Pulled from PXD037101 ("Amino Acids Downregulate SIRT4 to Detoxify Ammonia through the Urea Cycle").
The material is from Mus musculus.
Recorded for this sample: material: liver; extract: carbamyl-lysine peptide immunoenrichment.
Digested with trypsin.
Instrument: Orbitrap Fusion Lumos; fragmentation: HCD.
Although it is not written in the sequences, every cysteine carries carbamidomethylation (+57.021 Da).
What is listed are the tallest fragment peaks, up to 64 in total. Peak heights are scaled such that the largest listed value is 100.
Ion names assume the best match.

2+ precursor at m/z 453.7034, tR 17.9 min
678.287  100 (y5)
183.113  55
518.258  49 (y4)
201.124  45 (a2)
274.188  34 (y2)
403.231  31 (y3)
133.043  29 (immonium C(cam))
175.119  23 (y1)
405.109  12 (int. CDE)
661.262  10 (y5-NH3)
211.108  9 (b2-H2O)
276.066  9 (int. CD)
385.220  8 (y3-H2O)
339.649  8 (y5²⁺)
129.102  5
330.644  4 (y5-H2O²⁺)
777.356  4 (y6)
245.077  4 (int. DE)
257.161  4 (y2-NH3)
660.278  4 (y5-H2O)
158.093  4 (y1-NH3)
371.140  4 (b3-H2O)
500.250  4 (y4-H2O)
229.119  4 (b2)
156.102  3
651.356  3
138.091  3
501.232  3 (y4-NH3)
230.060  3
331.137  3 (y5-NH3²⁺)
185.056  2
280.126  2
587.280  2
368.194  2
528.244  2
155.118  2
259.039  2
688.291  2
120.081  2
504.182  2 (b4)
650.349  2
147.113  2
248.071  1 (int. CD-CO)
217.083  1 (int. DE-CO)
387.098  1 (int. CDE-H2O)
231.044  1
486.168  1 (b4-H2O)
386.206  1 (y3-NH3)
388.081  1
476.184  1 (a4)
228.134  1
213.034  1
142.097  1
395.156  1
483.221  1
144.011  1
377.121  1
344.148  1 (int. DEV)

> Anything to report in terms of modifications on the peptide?
No modifications to list.

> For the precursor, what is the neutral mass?
905.392 Da = 2 × (m/z − 1.00728).

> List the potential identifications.
EVCDEVR
Conf.: confident
Next best: none close